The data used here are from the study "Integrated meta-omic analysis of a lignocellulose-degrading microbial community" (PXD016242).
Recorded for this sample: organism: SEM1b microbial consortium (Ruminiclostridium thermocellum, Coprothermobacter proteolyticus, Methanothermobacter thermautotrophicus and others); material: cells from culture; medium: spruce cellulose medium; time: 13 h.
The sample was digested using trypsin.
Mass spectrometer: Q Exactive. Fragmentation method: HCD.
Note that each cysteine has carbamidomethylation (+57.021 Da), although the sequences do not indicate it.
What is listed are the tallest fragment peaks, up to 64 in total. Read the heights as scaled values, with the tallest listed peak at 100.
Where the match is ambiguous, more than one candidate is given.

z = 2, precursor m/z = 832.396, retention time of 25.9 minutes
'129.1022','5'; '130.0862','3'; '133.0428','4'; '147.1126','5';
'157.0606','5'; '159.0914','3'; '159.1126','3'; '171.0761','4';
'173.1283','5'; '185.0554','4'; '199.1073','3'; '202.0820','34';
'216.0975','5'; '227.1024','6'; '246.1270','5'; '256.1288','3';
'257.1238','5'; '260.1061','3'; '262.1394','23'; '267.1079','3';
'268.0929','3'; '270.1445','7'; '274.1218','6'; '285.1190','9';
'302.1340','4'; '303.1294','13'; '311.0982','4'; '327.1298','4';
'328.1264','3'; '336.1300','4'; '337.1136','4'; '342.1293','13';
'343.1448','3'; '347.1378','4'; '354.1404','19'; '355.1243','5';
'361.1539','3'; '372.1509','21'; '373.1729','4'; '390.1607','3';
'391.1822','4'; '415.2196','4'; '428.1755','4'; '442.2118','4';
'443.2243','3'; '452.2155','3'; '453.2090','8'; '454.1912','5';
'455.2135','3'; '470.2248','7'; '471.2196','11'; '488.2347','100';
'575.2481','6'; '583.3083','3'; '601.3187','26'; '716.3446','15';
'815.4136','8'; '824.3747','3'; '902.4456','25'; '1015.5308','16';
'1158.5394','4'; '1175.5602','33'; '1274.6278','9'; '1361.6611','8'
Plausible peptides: {"SNTSVCLSVDLPEDK": "99%"}
Backbone bonds with an ion: 13 of 14
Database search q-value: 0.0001
From protein: phosphoserine transaminase (Cthe_0295, A3DC54)
Position in protein: 301-315
Neutral mass: 1662.777 Da
Assigned peaks:
'129.1022','5' <y1-H2O>; '130.0862','3' <y1-NH3>; '133.0428','4' <Imm-C(cam)>; '147.1126','5' <y1>;
'157.0606','5' <?>; '159.0914','3' <?>; '159.1126','3' <?>; '171.0761','4' <?>;
'173.1283','5' <?>; '185.0554','4' <b2-NH3>; '199.1073','3' <internal PE-CO>; '202.0820','34' <b2>;
'216.0975','5' <internal NT>; '227.1024','6' <internal PE>; '246.1270','5' <internal CL-CO>; '256.1288','3' <?>;
'257.1238','5' <?>; '260.1061','3' <internal VC>; '262.1394','23' <y2>; '267.1079','3' <?>;
'268.0929','3' <?>; '270.1445','7' <?>; '274.1218','6' <internal CL>; '285.1190','9' <b3-H2O>;
'302.1340','4' <internal SVD>; '303.1294','13' <b3>; '311.0982','4' <?>; '327.1298','4' <?>;
'328.1264','3' <?>; '336.1300','4' <?>; '337.1136','4' <?>; '342.1293','13' <internal PED>;
'343.1448','3' <internal CLS-H2O>; '347.1378','4' <internal SVC>; '354.1404','19' <?>; '355.1243','5' <?>;
'361.1539','3' <internal CLS>; '372.1509','21' <b4-H2O>; '373.1729','4' <y3-H2O>; '390.1607','3' <b4>;
'391.1822','4' <y3>; '415.2196','4' <internal LSVD>; '428.1755','4' <?>; '442.2118','4' <?>;
'443.2243','3' <?>; '452.2155','3' <?>; '453.2090','8' <?>; '454.1912','5' <?>;
'455.2135','3' <internal DLPE>; '470.2248','7' <y4-H2O>; '471.2196','11' <b5-H2O>; '488.2347','100' <y4>;
'575.2481','6' <?>; '583.3083','3' <y5-H2O>; '601.3187','26' <y5>; '716.3446','15' <y6>;
'815.4136','8' <y7>; '824.3747','3' <?>; '902.4456','25' <y8>; '1015.5308','16' <y9>;
'1158.5394','4' <b11-H2O>; '1175.5602','33' <y10>; '1274.6278','9' <y11>; '1361.6611','8' <y12>